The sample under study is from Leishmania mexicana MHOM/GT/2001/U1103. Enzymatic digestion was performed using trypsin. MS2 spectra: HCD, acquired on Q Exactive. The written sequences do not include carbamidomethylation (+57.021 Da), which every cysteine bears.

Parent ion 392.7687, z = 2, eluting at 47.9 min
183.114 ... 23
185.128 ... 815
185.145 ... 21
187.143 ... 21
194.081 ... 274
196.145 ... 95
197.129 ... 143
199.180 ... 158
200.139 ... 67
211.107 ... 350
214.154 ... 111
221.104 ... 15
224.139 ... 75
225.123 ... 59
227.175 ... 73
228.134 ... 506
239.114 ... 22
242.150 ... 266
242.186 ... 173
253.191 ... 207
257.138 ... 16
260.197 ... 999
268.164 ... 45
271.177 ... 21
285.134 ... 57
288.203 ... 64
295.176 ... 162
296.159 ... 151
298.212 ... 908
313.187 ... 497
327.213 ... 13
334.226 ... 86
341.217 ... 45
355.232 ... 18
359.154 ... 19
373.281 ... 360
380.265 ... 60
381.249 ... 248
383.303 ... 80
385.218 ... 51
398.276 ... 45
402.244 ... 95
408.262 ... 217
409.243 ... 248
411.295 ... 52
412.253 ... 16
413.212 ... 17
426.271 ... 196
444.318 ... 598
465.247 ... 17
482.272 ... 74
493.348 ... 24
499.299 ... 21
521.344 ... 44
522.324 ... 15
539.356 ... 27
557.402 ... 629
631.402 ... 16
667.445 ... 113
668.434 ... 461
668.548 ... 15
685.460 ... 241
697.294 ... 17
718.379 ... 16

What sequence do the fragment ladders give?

The precursor is at m/z 392.7687, its charge is 2+, and its neutral mass is 783.523 Da.

y ladder as read from the C-terminus, with water plus a proton (19.018) as the base:
y2 260.197: +241.179 = a gap that may be K + L/I (this step gives no order)
y3 373.281: +113.084 = L/I
y4 444.318: +71.037 = A
y5 557.402: +113.084 = L/I
y6 685.460: +128.058 = Q
Step from the last y ion to MH+: 99.07 = V

Beginning at a proton (1.007), read the b ions from the N-terminus:
b2 228.134: +227.127 = a gap that may be A + R, or L/I + N, or Q + V (this step gives no order)
b3 341.217: +113.083 = L/I
b4 412.253: +71.036 = A
The last b ion falls 354.27 short of MH+ minus water, which corresponds to an unresolved gap

Sequence with mass gaps: VQLAL[241.179 Da]. L = Leu or Ile.

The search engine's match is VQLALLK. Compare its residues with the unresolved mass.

- LK: calculated 241.179, observed 241.179
Its calculated mass is 783.522 Da, and the precursor gives 783.523.

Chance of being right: 0.99
Peak assignments: 260.20 is y2, 298.21 is int. LAL, 185.13 is int. LA, 557.40 is y5, 444.32 is y4, 228.13 is b2, 313.19 is int. QLA, 668.43 is y6-NH3, 373.28 is y3, 211.11 is b2-NH3, 242.15 is int. QL, 685.46 is y6, 426.27 is int. QLAL, 242.19 is y2-H2O, 199.18 is int. LL-CO, 214.15 is int. QL-CO, 227.18 is int. LL, 200.14 is a2, 411.30 is int. LALL, 341.22 is b3, 412.25 is b4